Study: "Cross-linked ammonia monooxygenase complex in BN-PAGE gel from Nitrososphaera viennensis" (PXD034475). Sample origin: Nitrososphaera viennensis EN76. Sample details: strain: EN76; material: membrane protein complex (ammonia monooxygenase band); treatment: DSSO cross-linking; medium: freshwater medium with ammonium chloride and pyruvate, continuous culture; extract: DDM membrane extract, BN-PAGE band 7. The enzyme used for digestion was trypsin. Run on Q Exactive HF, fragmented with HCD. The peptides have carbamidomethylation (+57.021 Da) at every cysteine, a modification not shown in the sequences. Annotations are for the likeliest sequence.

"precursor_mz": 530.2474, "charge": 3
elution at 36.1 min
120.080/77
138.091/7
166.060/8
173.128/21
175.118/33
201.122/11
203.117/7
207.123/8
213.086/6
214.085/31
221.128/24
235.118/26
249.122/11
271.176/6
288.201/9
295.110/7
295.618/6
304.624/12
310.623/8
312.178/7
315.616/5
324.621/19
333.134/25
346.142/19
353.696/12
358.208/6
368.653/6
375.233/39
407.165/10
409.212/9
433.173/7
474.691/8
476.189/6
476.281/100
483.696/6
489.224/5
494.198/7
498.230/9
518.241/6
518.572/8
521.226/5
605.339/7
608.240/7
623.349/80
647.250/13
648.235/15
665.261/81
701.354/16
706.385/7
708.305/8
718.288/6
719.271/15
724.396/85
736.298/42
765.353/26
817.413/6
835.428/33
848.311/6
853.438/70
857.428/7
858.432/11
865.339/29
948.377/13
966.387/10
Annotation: 120.080 -> immonium F | 173.128 -> internal SI-28 | 175.118 -> y1 | 201.122 -> internal SI | 207.123 -> a2 | 221.128 -> internal TF-28 | 235.118 -> b2 | 249.122 -> internal TF | 271.176 -> y2-17 | 288.201 -> y2 | 295.618 -> b6-18^2+ | 304.624 -> b6^2+ | 312.178 -> y5^2+ | 324.621 -> b7-17^2+ | 333.134 -> b7^2+ | 353.696 -> y6-18^2+ | 358.208 -> y3-17 | 368.653 -> b8^2+ | 375.233 -> y3 | 407.165 -> b4 | 433.173 -> b9^2+ | 474.691 -> b10-18^2+ | 476.189 -> b5-18 | 476.281 -> y4 | 483.696 -> b10^2+ | 494.198 -> b5 | 605.339 -> y5-18 | 608.240 -> b6 | 623.349 -> y5 | 647.250 -> b7-18 | 648.235 -> b7-17 | 665.261 -> b7 | 706.385 -> y6-18 | 708.305 -> a8 | 718.288 -> b8-18 | 719.271 -> b8-17 | 724.396 -> y6 | 736.298 -> b8 | 835.428 -> y7-18 | 848.311 -> b9-17 | 853.438 -> y7 | 865.339 -> b9 | 948.377 -> b10-18 | 966.387 -> b10
Match: PHGDSNGAETFTSIR
How sure: almost certain, 98%
Other possibilities: -
PTMs: none | Chemical formula: C66H101N21O25 | Calculated monoisotopic mass: 1587.7277 Da | Mass error: -4.6 ppm | Intensity explained: 83% | Bonds covered: 12 of 14 | Protein's organism: Nitrososphaera viennensis | Neutral mass: 1587.720 Da | Peptide ends: one end was not made by the enzyme